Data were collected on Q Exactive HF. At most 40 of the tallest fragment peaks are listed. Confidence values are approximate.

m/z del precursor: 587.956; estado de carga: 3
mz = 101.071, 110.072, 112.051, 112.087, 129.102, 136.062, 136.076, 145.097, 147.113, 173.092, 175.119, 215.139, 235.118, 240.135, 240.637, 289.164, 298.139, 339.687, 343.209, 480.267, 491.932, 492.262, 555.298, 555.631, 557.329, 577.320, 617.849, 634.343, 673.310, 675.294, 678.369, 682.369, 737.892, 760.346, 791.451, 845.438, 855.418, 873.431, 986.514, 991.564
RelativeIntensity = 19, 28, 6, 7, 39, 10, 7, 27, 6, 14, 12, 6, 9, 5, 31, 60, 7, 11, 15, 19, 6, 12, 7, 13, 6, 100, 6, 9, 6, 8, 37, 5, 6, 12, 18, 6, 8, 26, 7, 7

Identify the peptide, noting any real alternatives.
{"TAQEKDSLITPHVS[Phospho]R": 0.99}

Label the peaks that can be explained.
y1 (175.119) | y5 (675.294) | b2 (173.092) | b6 (673.310) | b7 (760.346) | b8 (873.431) | b9 (986.514) | y3-H3PO4 (343.209) | y4-H3PO4 (480.267) | y4-H3PO4^2 (240.637) | y5-H3PO4 (577.320) | y5-H3PO4^2 (289.164) | y6-H3PO4 (678.369) | y6-H3PO4^2 (339.687) | y7-H3PO4 (791.451) | y9-H3PO4 (991.564) | y11-H3PO4^2 (617.849) | y12-H3PO4^2 (682.369) | b8-H2O (855.418) | a2 (145.097) | a8 (845.438) | parent-H3PO4^3 (555.298) | internal IT (215.139) | internal PH (235.118) | imm(Q) (101.071) | imm(H) (110.072) | imm(R-NH3) (112.087) | parent-H3PO4^3 13C (555.631)